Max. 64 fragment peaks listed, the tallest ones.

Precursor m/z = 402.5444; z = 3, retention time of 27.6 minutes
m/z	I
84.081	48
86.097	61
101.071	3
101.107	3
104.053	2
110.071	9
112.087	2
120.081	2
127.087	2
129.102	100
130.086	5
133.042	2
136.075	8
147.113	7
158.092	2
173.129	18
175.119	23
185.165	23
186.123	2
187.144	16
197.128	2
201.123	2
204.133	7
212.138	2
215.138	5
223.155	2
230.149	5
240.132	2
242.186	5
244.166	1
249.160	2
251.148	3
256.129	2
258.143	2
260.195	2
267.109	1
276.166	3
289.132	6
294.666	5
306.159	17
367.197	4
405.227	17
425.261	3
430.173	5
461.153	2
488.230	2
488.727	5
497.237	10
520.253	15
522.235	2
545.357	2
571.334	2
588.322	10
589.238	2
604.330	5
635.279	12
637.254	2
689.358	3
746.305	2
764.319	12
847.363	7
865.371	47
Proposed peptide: VIKTEDDVMR
Certainty: 99%
Alternative assignments: none found
Formula: C50H88N14O18S | Calculated monoisotopic mass: 1204.6122 Da | Precursor error: -0.7 ppm | Share of listed intensity explained: 56% | Bond coverage: 8 of 9 | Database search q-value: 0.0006 | Stretches of unproven order: V1-I2
Peak assignments:
84.08  immonium K-NH3
86.10  immonium L/I
101.11  immonium K
104.05  immonium M
112.09  immonium R-NH3
158.09  y1-NH3
175.12  y1
185.17  a2
212.14  internal-KT-H2O
230.15  internal-KT
242.19  internal-IK
289.13  y2-NH3
306.16  y2
405.23  y3
461.15  internal-TEDD
488.23  y8-H2O(2+)
488.73  y8-NH3(2+)
497.24  y8(2+)
520.25  y4
635.28  y5
764.32  y6
847.36  y7-H2O
865.37  y7

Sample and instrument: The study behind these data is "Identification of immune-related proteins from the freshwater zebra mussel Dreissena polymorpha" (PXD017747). The material is from Dreissena polymorpha. Hemolymph centrifuged into hemocytes (Tri-reagent extraction) and plasma (acetone precipitation); short SDS-PAGE migration, single band, trypsin digestion; nanoLC C18 90 min gradient, Q Exactive HF data-dependent Top20, spectral counting. The enzyme used for digestion was trypsin. The instrument was Q Exactive HF.